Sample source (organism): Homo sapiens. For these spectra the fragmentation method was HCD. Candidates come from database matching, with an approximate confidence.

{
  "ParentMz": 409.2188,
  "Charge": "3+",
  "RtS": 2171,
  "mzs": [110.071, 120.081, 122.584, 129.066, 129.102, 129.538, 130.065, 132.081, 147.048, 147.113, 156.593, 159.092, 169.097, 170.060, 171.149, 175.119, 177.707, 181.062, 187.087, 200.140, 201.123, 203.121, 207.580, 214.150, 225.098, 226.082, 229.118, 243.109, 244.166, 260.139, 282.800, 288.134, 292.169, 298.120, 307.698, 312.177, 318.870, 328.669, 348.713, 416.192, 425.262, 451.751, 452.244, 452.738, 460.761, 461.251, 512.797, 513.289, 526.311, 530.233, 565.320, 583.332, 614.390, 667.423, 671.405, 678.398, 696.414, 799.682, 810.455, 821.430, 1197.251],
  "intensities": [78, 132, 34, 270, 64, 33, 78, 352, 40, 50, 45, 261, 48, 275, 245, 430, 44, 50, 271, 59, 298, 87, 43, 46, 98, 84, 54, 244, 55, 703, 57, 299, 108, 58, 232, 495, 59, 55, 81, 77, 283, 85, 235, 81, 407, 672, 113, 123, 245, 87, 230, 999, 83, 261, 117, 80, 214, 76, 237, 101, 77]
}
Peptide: TWQNLGTLHR (prob. 0.99)
Elemental formula: C54H84N18O15
Error: -1.5 ppm
Explained intensity: 58%
Bonds covered: 8 of 9
Taxon: Homo sapiens
Order not shown by the fragments: T1-W2
Interpreted peaks:
175.119	y1
312.177	y2
156.593	y2++
425.262	y3
526.311	y4
583.332	y5
292.169	y5++
696.414	y6
348.713	y6++
810.455	y7
288.134	b2
416.192	b3
530.233	b4
565.320	y5-H2O
678.398	y6-H2O
460.761	y8-H2O++
461.251	y8-NH3++
260.139	a2
243.109	int. QN
110.071	H immonium
159.092	W immonium